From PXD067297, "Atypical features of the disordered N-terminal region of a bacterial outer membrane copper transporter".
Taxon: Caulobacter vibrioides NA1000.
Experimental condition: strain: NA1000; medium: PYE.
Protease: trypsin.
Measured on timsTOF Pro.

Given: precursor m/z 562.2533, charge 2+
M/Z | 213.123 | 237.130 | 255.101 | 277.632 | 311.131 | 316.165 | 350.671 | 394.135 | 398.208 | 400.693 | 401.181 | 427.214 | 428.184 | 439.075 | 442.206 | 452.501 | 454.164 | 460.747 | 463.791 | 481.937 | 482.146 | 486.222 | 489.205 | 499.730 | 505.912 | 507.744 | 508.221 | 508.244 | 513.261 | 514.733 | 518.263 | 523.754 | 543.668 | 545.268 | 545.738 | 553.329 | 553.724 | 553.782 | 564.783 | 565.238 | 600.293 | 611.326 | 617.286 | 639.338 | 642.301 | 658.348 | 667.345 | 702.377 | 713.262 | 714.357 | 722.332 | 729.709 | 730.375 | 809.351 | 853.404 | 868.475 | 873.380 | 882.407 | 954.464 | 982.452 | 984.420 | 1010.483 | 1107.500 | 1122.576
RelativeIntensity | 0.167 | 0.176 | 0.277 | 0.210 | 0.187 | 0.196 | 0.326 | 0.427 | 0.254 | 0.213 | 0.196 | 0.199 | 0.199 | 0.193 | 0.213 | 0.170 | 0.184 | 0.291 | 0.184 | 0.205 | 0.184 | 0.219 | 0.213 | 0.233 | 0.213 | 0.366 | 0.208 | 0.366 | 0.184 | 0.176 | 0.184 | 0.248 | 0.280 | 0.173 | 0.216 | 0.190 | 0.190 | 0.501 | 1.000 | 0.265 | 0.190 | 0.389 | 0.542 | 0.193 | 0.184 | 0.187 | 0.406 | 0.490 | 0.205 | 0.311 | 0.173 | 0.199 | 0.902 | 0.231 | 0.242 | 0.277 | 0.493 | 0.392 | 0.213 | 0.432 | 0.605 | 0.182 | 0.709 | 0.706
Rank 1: DKATSNIC[+57.0215]TN
Estimated confidence: 40%
Observed mass: 1122.492 Da
Identified fragments:
394.14 y3
809.35 y7
617.29 b6
730.38 b7
489.21 y4-H2O
398.21 b4-H2O
486.22 b5-NH3
873.38 b8-NH3
702.38 a7